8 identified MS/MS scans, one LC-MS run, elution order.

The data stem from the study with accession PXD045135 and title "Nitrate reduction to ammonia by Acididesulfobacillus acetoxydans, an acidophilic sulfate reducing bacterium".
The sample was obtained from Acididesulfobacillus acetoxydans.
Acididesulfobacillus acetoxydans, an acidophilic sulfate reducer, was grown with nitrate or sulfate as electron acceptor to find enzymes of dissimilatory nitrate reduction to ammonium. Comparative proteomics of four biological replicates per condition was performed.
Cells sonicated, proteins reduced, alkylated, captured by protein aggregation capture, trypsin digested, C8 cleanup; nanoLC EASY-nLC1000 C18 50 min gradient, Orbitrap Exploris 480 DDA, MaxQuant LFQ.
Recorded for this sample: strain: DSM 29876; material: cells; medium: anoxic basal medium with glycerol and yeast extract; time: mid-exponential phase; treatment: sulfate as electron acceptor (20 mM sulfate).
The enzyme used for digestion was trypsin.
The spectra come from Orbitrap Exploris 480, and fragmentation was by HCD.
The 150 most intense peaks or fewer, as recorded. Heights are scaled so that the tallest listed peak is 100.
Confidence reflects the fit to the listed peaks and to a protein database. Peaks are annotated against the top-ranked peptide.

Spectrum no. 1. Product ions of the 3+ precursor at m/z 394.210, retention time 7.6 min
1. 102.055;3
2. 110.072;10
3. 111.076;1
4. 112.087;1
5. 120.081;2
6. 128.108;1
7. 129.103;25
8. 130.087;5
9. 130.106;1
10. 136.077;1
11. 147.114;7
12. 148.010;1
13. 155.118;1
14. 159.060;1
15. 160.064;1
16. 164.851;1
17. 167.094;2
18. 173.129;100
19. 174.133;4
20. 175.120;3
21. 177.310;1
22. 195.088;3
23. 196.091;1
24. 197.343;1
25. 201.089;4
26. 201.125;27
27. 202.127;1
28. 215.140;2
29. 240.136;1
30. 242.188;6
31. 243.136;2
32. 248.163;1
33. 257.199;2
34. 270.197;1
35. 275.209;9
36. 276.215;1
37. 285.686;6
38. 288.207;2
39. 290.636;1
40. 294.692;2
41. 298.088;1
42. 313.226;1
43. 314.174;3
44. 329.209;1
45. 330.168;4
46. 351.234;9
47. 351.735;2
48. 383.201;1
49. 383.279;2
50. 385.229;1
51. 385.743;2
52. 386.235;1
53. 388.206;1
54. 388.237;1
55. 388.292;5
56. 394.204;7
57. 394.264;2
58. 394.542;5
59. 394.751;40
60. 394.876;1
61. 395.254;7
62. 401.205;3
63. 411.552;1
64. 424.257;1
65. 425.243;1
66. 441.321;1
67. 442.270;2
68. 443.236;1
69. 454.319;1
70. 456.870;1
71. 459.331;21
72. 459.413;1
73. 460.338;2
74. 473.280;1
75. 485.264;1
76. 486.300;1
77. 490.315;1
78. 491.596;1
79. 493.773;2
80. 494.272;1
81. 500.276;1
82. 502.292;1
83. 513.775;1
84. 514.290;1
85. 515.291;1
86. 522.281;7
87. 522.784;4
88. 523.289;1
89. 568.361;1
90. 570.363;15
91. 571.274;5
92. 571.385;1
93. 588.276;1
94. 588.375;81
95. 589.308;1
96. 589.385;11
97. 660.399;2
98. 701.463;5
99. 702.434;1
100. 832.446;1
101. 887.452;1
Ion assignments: 175.120 y1 +R | 388.237 y3 +GR | 502.292 y4 +N | 425.243 y7^2+ +FTV | 493.773 y8^2+ +H | 522.281 y9^2+ +G | 195.088 b2 +HG | 290.636 b5^2+ +HFT | 485.264 y4-NH3 | 243.136 y4-NH3^2+ | 832.446 y7-NH3 | 513.775 y9-NH3^2+ | 167.094 a2 | 388.206 precursor-H2O^3+ | 110.072 imm. H | 112.087 imm. R-NH3 | 120.081 imm. F | 111.076 imm. H M+1 | 196.091 b2 M+1 | 494.272 y8^2+ M+1 | 522.784 y9^2+ M+1 | 523.289 y9^2+ M+2
What it could be:
1. HGHFTVNGRR (prob. 90%)
Modifications: none | Theoretical neutral mass: 1179.6010 Da | Share of listed intensity explained: 9% | Backbone bonds with an ion: 7 of 9
Further peaks fit a co-eluting peptide: SLEALKK [z=2] - 147.114 y1 | 201.125 b2 | 275.209 y2 | 330.168 b3 | 388.292 y3 | 401.205 b4 | 459.331 y4 | 514.290 b5 | 588.375 y5 | 701.463 y6

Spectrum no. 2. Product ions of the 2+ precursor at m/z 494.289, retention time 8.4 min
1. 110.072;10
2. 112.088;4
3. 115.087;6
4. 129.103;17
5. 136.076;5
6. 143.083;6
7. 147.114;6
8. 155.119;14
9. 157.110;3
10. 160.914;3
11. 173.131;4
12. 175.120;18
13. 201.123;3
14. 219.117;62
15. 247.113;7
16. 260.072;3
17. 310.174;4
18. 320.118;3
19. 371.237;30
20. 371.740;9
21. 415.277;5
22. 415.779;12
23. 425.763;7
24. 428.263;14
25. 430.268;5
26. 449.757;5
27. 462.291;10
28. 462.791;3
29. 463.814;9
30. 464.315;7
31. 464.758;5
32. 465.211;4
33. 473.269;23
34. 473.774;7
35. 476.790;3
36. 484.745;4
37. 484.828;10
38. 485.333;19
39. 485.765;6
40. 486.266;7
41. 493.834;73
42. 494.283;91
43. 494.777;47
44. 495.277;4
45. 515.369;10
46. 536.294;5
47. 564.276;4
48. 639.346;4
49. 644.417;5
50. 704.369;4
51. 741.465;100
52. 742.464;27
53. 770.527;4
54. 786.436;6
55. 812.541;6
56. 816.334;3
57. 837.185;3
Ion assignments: 175.120 y1 +R | 515.369 y4 +KVL | 644.417 y5 +E | 741.465 y6 +P | 371.237 y6^2+ | 247.113 b2 +M(ox)V | 157.110 y1-H2O | 219.117 a2 | 462.291 precursor-CH4SO^2+ | 112.088 imm. R-NH3 | 371.740 y6^2+ M+1 | 462.791 precursor-CH4SO^2+ M+1 | 742.464 y6 M+1
What it could be:
1. M(ox)VPEKVLR (prob. 95%)
Modifications: oxidation on M1 | Theoretical neutral mass: 986.5583 Da | Share of listed intensity explained: 37% | Backbone bonds with an ion: 4 of 7

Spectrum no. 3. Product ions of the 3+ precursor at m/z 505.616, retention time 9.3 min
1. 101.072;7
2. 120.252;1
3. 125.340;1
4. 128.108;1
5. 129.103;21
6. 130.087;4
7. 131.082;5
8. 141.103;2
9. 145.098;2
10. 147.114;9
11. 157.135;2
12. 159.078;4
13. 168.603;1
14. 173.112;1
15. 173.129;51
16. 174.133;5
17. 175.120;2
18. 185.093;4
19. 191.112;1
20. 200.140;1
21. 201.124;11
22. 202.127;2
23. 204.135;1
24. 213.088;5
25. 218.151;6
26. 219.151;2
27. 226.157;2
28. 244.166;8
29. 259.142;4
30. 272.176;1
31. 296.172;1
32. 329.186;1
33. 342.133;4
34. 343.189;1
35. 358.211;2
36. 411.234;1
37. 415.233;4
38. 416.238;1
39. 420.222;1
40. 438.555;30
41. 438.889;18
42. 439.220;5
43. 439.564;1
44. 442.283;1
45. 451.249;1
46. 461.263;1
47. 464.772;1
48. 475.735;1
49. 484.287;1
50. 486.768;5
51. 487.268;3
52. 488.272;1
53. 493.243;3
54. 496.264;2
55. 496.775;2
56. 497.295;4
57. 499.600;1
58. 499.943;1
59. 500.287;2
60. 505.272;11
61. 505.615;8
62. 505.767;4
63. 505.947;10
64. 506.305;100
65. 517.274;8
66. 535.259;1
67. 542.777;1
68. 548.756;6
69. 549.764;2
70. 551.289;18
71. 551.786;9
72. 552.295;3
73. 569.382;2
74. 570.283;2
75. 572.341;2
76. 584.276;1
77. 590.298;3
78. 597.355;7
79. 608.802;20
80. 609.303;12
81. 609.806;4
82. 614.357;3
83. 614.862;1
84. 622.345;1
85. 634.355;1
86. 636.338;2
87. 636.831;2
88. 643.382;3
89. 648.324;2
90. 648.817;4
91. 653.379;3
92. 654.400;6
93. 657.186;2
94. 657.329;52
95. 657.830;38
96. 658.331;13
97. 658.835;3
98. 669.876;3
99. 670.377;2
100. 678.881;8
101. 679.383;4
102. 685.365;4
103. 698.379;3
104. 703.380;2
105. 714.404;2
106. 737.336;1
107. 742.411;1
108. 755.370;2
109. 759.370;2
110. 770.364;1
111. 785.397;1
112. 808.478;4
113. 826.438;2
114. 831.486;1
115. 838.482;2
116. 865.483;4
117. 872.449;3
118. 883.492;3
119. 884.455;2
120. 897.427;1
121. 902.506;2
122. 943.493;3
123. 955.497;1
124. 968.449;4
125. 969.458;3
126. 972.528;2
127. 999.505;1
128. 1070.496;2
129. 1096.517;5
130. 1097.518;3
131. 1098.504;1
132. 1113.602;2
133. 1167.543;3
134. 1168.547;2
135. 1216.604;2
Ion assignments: 147.114 y1 +K | 244.166 y2 +P | 572.341 y5 +KAE | 643.382 y6 +A | 972.528 y9 +ESI | 486.768 y9^2+ | 614.357 y11^2+ +VR | 678.881 y12^2+ +E | 714.404 y13^2+ +A | 159.078 b2 +SA | 759.370 b7 | 872.449 b8 +I | 943.493 b9 +A | 636.338 b12^2+ +KAE | 129.103 y1-H2O | 130.087 y1-NH3 | 226.157 y2-H2O | 955.497 y9-NH3 | 669.876 y12-H2O^2+ | 131.082 a2 | 499.600 precursor-H2O^3+ | 499.943 precursor-NH3^3+ | 505.615 precursor^3+ | 487.268 y9^2+ M+1 | 505.947 precursor^3+ M+1 | 614.862 y11^2+ M+1 | 670.377 y12-H2O^2+ M+1 | 679.383 y12^2+ M+1
What it could be:
1. SAEVRESIAKAEPK (prob. 99%)
Modifications: none | Theoretical neutral mass: 1513.8100 Da | Share of listed intensity explained: 17% | Backbone bonds with an ion: 9 of 13
Further peaks fit a co-eluting peptide: IRDVIGPGGK [z=2] - 204.135 y2 | 358.211 y4 | 415.233 y5 | 484.287 b4 | 654.400 b6 | 742.411 y8

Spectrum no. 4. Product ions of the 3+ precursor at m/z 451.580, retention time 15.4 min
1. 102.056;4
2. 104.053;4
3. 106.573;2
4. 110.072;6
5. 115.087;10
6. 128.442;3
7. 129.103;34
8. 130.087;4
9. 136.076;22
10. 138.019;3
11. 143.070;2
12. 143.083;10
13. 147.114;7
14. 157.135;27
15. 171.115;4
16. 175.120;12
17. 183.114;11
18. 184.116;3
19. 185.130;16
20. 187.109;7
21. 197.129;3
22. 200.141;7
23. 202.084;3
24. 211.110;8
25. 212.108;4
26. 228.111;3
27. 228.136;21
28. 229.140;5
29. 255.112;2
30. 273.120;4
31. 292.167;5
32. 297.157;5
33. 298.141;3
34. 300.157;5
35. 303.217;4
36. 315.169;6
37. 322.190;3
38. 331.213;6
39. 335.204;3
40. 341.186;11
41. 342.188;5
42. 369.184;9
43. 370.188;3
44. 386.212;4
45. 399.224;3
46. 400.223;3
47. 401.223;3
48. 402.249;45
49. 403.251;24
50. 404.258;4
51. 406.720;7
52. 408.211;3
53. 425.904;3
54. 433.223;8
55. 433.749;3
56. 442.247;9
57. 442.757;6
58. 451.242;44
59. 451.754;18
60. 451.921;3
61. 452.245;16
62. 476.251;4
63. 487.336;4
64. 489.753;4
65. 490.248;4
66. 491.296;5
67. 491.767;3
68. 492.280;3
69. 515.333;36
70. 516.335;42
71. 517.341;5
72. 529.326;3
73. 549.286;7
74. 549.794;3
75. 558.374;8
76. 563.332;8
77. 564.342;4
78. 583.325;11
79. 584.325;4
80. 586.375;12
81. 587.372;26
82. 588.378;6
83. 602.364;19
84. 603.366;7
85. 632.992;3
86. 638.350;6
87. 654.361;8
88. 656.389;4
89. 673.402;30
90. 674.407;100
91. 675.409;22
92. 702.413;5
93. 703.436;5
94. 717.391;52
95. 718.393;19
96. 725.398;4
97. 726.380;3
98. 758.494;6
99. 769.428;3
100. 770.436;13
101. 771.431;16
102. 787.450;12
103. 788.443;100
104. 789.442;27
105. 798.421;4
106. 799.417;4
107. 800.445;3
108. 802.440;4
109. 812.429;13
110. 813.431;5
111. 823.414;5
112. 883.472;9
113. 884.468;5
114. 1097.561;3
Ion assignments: 175.120 y1 +R | 303.217 y2 +K | 491.296 y4 +ST | 654.361 y5 +Y | 725.398 y6 +A | 812.429 y7 +S | 406.720 y7^2+ | 883.472 y8 +A | 491.767 y9^2+ +V | 1097.561 y10 +D | 549.286 y10^2+ | 143.083 b2 +AA | 115.087 a2 | 136.076 imm. Y | 813.431 y7 M+1
What it could be:
1. AALDVASAYSTKR (prob. 90%)
Modifications: none | Theoretical neutral mass: 1351.7096 Da | Share of listed intensity explained: 10% | Backbone bonds with an ion: 10 of 12
Further peaks fit a co-eluting peptide: LADSLAGVR [z=2] - 185.130 b2 | 300.157 b3 | 331.213 y3 | 402.249 y4 | 515.333 y5 | 602.364 y6 | 717.391 y7

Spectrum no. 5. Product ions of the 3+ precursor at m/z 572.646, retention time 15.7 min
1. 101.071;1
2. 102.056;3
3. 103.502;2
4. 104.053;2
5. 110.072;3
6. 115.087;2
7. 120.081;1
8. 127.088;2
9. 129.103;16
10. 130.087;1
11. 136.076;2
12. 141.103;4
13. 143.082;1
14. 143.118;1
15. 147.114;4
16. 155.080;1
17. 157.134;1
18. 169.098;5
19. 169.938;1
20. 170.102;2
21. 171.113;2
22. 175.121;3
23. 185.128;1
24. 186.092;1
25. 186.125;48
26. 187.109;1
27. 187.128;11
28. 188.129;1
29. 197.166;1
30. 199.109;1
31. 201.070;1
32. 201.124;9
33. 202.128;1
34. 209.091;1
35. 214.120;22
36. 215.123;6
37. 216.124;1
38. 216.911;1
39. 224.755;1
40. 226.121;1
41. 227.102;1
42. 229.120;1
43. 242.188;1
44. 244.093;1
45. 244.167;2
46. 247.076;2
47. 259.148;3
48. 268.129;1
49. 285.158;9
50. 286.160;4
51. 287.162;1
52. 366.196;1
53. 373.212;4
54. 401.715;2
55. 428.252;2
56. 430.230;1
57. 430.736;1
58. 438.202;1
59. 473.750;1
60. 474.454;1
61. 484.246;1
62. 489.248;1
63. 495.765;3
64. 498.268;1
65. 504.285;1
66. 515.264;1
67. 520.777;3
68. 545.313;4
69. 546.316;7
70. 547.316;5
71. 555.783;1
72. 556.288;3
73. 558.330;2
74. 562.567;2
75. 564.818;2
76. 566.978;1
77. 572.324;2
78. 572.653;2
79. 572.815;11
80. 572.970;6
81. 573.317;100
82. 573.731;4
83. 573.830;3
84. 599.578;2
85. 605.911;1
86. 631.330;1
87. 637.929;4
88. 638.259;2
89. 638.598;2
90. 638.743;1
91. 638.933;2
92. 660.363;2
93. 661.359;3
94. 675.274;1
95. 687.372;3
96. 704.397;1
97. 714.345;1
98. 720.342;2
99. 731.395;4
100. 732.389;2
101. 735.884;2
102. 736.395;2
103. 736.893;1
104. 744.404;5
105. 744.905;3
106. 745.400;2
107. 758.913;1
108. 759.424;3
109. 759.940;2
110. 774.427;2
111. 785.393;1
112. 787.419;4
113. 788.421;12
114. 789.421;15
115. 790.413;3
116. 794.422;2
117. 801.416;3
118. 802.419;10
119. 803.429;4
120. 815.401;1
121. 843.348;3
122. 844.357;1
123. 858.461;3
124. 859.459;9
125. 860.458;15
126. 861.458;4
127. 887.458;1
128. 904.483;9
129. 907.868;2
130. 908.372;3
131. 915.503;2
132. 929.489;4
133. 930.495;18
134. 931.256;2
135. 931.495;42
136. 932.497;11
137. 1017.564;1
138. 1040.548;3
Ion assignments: 147.114 y1 +K | 373.212 y3 +PE | 187.109 y3^2+ | 558.330 y5 +GK | 687.372 y6 +E | 801.416 y7 +N | 744.404 y13^2+ | 229.120 b2 +DI | 731.395 b6 | 366.196 b6^2+ | 802.419 b7 +A | 401.715 b7^2+ | 915.503 b8 +L | 785.393 b14^2+ | 129.103 y1-H2O | 130.087 y1-NH3 | 735.884 y13-NH3^2+ | 515.264 b4-NH3 | 201.124 a2 | 774.427 a7 | 566.978 precursor-NH3^3+ | 858.461 precursor^2+ | 101.071 imm. Q | 102.056 imm. E | 120.081 imm. F | 202.128 a2 M+1 | 744.905 y13^2+ M+1 | 745.400 y13^2+ M+2 | 803.429 b7 M+1
What it could be:
1. DIFRAQALNEGKPEK (prob. 90%)
Modifications: none | Theoretical neutral mass: 1714.9002 Da | Share of listed intensity explained: 15% | Backbone bonds with an ion: 8 of 14

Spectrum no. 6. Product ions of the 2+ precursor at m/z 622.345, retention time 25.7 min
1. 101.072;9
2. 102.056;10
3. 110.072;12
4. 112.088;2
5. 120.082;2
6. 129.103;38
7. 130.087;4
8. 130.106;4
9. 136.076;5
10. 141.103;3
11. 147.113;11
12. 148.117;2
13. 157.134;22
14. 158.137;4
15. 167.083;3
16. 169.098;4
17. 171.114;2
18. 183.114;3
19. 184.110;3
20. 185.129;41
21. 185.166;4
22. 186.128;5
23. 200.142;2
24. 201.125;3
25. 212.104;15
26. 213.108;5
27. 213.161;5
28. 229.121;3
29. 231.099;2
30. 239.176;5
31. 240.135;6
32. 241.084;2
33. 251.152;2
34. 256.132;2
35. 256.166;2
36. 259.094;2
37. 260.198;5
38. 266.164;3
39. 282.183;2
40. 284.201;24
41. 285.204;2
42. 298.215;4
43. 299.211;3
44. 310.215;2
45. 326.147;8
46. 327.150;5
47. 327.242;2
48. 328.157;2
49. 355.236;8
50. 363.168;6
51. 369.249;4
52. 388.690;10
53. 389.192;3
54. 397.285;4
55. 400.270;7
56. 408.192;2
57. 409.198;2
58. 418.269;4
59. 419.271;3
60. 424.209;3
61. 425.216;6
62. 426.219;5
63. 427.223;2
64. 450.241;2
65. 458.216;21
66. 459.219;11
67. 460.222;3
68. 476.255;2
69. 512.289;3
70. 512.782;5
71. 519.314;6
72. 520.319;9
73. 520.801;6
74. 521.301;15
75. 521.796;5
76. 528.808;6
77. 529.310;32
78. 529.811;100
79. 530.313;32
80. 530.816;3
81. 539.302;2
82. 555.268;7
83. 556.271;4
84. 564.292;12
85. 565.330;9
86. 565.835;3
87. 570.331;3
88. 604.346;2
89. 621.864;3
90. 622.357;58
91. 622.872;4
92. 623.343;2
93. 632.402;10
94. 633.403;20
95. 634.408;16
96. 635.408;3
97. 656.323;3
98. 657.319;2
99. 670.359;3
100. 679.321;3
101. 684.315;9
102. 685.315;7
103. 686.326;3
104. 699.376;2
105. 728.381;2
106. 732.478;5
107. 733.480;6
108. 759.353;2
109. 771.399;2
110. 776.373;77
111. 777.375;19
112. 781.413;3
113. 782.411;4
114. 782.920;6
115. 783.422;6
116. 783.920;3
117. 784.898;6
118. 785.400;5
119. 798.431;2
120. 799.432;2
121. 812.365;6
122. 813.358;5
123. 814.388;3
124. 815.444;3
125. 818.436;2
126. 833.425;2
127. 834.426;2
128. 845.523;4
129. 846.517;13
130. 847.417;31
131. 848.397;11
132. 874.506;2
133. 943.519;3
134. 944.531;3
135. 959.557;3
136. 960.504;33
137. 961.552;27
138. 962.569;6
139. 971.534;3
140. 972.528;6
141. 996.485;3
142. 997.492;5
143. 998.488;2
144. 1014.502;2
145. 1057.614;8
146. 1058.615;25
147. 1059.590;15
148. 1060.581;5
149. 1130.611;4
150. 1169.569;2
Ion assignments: 450.241 y4 | 564.292 y5 +N | 679.321 y6 +D | 776.373 y7 +P | 388.690 y7^2+ | 847.417 y8 +A | 424.209 y8^2+ | 960.504 y9 +L | 1130.611 y11 +AV | 185.129 b2 +IA | 284.201 b3 +V | 397.285 b4 +L | 759.353 y7-NH3 | 157.134 a2 | 282.183 internal-LAP | 355.236 internal-AVLA | 112.088 imm. R-NH3 | 120.082 imm. F | 158.137 a2 M+1 | 285.204 b3 M+1 | 389.192 y7^2+ M+1 | 777.375 y7 M+1
What it could be:
1. IAVLAPDNAFGR (prob. 99%)
Modifications: none | Theoretical neutral mass: 1242.6721 Da | Share of listed intensity explained: 25% | Backbone bonds with an ion: 8 of 11
Further peaks fit a co-eluting peptide: RWDPEQVEEEKIPALGTKYYSADIHK [z=5] - 147.113 y1 | 458.216 b3 | 512.289 y4 | 555.268 b4 | 670.359 y6 | 684.315 b5 | 833.425 y7 | 996.485 y8

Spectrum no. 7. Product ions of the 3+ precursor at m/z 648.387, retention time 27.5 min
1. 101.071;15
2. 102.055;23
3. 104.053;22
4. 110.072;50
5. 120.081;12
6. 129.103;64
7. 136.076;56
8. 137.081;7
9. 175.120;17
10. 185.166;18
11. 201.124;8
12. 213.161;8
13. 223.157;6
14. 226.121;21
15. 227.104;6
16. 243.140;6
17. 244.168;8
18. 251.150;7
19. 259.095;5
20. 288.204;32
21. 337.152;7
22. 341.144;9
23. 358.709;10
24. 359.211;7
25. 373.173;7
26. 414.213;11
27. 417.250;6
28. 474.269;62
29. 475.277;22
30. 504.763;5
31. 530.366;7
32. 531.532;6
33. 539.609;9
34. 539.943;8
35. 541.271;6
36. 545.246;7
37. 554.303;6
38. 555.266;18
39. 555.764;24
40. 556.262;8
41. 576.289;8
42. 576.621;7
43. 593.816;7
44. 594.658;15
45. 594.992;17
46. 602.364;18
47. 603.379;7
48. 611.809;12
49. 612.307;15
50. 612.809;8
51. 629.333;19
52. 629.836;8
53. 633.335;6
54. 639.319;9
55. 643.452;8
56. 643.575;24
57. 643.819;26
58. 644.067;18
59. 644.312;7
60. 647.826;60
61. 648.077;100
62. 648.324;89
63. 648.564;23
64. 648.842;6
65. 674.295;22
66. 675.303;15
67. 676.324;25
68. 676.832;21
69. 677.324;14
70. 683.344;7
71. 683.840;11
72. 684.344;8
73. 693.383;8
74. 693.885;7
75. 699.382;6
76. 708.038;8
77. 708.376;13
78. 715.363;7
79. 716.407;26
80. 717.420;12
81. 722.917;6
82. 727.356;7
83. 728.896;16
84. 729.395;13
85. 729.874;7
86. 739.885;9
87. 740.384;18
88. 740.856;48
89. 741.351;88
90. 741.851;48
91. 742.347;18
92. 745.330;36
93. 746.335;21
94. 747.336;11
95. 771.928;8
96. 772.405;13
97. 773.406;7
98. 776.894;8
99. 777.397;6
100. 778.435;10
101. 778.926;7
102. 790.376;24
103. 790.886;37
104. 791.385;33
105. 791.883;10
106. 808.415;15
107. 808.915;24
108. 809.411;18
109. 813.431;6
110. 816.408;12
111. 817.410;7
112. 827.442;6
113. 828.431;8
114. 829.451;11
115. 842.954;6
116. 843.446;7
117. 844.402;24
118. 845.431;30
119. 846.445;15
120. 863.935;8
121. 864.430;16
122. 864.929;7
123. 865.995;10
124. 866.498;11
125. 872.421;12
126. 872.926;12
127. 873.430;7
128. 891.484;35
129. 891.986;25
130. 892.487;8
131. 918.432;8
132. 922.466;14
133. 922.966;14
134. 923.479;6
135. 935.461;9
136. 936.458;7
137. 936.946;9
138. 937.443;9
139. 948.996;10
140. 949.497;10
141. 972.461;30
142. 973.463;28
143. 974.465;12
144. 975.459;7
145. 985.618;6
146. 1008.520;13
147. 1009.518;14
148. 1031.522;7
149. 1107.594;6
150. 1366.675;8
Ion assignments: 530.366 y5 | 643.452 y6 +I | 985.618 y9 +NDI | 722.917 y13^2+ | 865.995 y16^2+ +SKA | 213.161 b2 +LV | 129.103 y1-H2O | 185.166 a2 | 101.071 imm. Q | 120.081 imm. F | 866.498 y16^2+ M+1
What it could be:
1. LVSKAPQSFNDIIALAKK (prob. 90%)
Modifications: none | Theoretical neutral mass: 1942.1251 Da | Share of listed intensity explained: 7% | Backbone bonds with an ion: 5 of 17
Further peaks fit a co-eluting peptide: RAGEMEAVQHLEEVYENKGEIR [z=4] - 175.120 y1 | 288.204 y2 | 414.213 b4 | 417.250 y3 | 474.269 y4 | 602.364 y5 | 674.295 b6 | 716.407 y6 | 745.330 b7 | 844.402 b8 | 972.461 b9 | 1008.520 y8

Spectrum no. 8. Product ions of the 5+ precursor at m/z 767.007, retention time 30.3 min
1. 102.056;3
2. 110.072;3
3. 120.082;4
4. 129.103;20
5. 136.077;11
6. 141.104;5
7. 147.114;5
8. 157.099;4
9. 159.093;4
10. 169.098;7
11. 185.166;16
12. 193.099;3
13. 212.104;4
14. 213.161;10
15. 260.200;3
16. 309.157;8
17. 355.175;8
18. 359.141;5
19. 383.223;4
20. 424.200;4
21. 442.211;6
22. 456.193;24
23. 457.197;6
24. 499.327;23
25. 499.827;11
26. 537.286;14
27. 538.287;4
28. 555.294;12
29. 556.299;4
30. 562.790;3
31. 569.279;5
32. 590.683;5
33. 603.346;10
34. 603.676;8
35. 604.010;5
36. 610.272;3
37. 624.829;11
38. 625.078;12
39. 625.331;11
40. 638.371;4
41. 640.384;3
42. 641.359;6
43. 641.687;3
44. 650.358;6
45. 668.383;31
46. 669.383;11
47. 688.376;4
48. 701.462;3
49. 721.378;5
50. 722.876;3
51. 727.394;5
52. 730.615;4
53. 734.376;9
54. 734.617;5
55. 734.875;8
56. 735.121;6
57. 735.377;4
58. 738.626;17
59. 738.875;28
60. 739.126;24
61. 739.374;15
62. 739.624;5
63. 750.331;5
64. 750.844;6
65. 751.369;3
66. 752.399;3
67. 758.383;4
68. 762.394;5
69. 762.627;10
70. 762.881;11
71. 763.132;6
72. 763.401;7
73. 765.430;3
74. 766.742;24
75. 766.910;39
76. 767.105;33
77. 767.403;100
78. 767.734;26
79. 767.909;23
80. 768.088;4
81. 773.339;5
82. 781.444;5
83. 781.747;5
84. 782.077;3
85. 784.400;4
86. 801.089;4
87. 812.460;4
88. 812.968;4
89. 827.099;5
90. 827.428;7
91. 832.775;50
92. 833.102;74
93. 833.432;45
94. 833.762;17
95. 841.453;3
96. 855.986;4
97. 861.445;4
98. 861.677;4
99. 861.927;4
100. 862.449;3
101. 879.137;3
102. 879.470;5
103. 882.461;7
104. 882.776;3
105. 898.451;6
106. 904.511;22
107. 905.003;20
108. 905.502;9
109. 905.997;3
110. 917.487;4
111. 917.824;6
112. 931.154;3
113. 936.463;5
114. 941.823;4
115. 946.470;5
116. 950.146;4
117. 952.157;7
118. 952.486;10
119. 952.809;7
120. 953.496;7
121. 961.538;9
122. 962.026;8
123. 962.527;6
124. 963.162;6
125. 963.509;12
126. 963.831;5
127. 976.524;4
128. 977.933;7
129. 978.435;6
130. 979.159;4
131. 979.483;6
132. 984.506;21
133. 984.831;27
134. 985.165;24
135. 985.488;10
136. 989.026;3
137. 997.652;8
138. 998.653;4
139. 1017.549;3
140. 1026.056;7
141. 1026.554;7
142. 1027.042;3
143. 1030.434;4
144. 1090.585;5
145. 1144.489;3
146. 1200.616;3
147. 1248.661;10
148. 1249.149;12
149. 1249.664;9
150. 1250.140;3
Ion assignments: 147.114 y1 +K | 260.200 y2 +L | 701.462 y6 | 997.652 y9 +PAK | 499.327 y9^2+ | 638.371 y11^2+ +YD | 812.460 y14^2+ +GYK | 855.986 y15^2+ +S | 904.511 y16^2+ +P | 603.346 y16^3+ | 961.538 y17^2+ +N | 641.359 y17^3+ | 1026.056 y18^2+ +E | 1248.661 y22^2+ | 832.775 y22^3+ | 952.157 y25^3+ +PNM(ox) | 984.506 y26^3+ +P | 213.161 b2 +IV | 129.103 y1-H2O | 1017.549 y18-NH3^2+ | 185.166 a2 | 763.401 precursor-H2O^5+ | 309.157 internal-PPN | 359.141 internal-PNM(ox) | 442.211 internal-PAWS | 456.193 internal-PPNM(ox) | 610.272 internal-PPNM(ox)PG | 668.383 internal-PAWSIL | 102.056 imm. E | 136.077 imm. Y | 159.093 imm. W | 457.197 internal-PPNM(ox) M+1 | 499.827 y9^2+ M+1 | 603.676 y16^3+ M+1 | 604.010 y16^3+ M+2 | 669.383 internal-PAWSIL M+1 | 812.968 y14^2+ M+1 | 833.102 y22^3+ M+1 | 833.432 y22^3+ M+2 | 833.762 y22^3+ M+3 | 952.486 y25^3+ M+1 | 998.653 y9 M+1 | 1026.554 y18^2+ M+1
What it could be:
1. IVPAWSILPPNM(ox)PGYQENPSGYKYDPAKAKELLK (prob. 90%)
Modifications: oxidation on M12 | Theoretical neutral mass: 3829.9753 Da | Share of listed intensity explained: 38% | Backbone bonds with an ion: 14 of 33